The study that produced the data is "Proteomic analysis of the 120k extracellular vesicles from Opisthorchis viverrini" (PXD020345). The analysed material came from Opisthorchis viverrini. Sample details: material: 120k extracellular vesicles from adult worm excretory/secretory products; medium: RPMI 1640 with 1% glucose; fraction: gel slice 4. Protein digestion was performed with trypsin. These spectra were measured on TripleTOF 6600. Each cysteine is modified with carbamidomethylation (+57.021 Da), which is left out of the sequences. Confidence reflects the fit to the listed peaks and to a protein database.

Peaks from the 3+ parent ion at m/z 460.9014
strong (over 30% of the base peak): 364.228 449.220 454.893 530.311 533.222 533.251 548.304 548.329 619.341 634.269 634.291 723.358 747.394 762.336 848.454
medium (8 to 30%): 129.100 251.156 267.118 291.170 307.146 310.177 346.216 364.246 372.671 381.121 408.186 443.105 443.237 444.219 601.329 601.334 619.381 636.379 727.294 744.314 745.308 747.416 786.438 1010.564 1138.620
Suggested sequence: HLIPSAQTPECK
P(correct): 99%
Alternatives: n/a
PTMs: only the fixed ones
Theoretical neutral mass: 1379.6867 Da
Error: -3.2 ppm
Intensity explained: 51%
Cleavages seen: 6 of 11
Measured neutral mass: 1379.682 Da
Order taken from the database: H1-I3, P4-S5, P9-E10, C11-K12
Fragment assignments: y1-H2O = 129.100, y4²⁺ = 267.118, y2 = 307.146, b6²⁺ = 310.177, b3-H2O = 346.216, b3 = 364.228, y6-H2O²⁺ = 372.671, y7-H2O²⁺ = 408.186, parent-H2O³⁺ = 454.893, b5-H2O = 530.311, b5 = 548.329, b6-H2O = 601.334, b6 = 619.341, y5 = 634.291, y6-H2O = 744.314, y6-NH3 = 745.308, b7 = 747.416, y6 = 762.336, b8 = 848.454